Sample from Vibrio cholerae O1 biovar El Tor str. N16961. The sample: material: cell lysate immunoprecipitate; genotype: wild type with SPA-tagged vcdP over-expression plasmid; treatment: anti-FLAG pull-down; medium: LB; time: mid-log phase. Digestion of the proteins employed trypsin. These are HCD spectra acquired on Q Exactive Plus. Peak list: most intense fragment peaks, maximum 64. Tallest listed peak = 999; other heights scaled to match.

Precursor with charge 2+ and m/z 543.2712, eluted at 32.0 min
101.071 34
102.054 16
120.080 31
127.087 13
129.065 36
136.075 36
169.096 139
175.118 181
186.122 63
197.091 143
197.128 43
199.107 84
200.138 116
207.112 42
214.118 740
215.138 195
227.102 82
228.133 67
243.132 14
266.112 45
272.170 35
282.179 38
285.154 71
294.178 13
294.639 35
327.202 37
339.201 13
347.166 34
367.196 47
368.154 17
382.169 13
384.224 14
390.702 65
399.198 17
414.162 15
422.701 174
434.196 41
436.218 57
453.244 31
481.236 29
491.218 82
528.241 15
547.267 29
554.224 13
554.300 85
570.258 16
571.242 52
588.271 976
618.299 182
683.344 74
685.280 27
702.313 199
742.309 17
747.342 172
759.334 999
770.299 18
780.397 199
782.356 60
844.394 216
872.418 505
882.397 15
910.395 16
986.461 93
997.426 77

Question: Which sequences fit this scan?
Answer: VNIGNPGSGDR
Reliability: 0.99

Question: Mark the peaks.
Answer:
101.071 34 ?
102.054 16 ?
120.080 31 ?
127.087 13 ?
129.065 36 ?
136.075 36 ?
169.096 139 ?
175.118 181 y1
186.122 63 a2
197.091 143 b2-NH3
197.128 43 ?
199.107 84 ?
200.138 116 NI-CO internal
207.112 42 ?
214.118 740 b2
215.138 195 ?
227.102 82 ?
228.133 67 NI internal
243.132 14 ?
266.112 45 ?
272.170 35 ?
282.179 38 ?
285.154 71 NIG internal
294.178 13 ?
294.639 35 y6^2
327.202 37 b3
339.201 13 ?
347.166 34 y3
367.196 47 b4-NH3
368.154 17 ?
382.169 13 ?
384.224 14 b4
390.702 65 ?
399.198 17 NIGN internal
414.162 15 PGSGD internal
422.701 174 ?
434.196 41 y4
436.218 57 ?
453.244 31 ?
481.236 29 b5-NH3
491.218 82 y5
528.241 15 ?
547.267 29 ?
554.224 13 ?
554.300 85 ?
570.258 16 y6-H2O
571.242 52 y6-NH3
588.271 976 y6
618.299 182 ?
683.344 74 ?
685.280 27 y7-NH3
702.313 199 y7
742.309 17 y8-NH3
747.342 172 ?
759.334 999 y8
770.299 18 ?
780.397 199 ?
782.356 60 ?
844.394 216 ?
872.418 505 y9
882.397 15 ?
910.395 16 ?
986.461 93 y10
997.426 77 ?

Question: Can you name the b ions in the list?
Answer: b2, b3 and b4.

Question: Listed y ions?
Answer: y1, y3, y4, y5, y6, y7, y8, y9 and y10.

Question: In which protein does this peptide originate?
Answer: Immunogenic protein (VC_0430, Q9KUT5), residues 148 to 158.

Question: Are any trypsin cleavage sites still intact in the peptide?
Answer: Count: 0.